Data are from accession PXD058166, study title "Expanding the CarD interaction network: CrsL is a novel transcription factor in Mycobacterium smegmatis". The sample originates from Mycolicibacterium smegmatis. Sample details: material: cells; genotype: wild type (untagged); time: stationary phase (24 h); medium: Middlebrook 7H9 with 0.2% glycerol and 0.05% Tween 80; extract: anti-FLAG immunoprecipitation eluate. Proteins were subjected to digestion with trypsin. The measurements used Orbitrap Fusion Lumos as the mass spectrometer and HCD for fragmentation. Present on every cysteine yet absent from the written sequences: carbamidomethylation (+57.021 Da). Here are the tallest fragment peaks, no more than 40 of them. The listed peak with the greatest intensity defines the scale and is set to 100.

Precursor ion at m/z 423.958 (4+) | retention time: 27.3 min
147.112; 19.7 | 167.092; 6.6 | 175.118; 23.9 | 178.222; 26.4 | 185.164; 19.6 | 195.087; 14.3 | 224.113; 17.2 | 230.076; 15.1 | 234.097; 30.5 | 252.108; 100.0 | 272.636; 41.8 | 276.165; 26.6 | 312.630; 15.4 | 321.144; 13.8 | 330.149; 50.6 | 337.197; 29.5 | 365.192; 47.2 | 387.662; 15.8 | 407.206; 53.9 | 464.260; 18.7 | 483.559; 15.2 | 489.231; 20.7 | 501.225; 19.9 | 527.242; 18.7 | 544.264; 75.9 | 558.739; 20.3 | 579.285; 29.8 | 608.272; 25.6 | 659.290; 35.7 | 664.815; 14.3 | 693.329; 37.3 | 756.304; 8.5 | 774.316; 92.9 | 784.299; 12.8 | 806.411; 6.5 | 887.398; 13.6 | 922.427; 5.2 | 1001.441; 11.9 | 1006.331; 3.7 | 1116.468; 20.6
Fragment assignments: 175.118 is y1 +R; 276.165 is y2 +T; 407.206 is y3 +M; 544.264 is y4 +H; 272.636 is y4^2+; 659.290 is y5 +D; 330.149 is y5^2+; 774.316 is y6 +D; 387.662 is y6^2+; 887.398 is y7 +I; 1001.441 is y8 +N; 501.225 is y8^2+; 1116.468 is y9 +D; 558.739 is y9^2+; 608.272 is y10^2+ +V; 664.815 is y11^2+ +L; 489.231 is y12^3+ +H; 527.242 is y14^3+ +GG; 365.192 is b4; 806.411 is b8; 321.144 is y5-H2O^2+; 756.304 is y6-H2O; 337.197 is a4; 167.092 is GH-CO internal; 195.087 is GH internal; 230.076 is DN internal; 252.108 is GGH internal
Match: IGGHLVDNIDDHMTR (confidence 0.99)
Modifications: none; Intensity explained: 77%; Cleavages seen: 13 of 14; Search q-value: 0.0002; From protein: 3-oxoacyl-(Acyl-carrier-protein) synthase 1 KasA (kasA, I7FPP0); Location: 60-74; Protein's organism: Mycolicibacterium smegmatis; Neutral mass: 1691.803 Da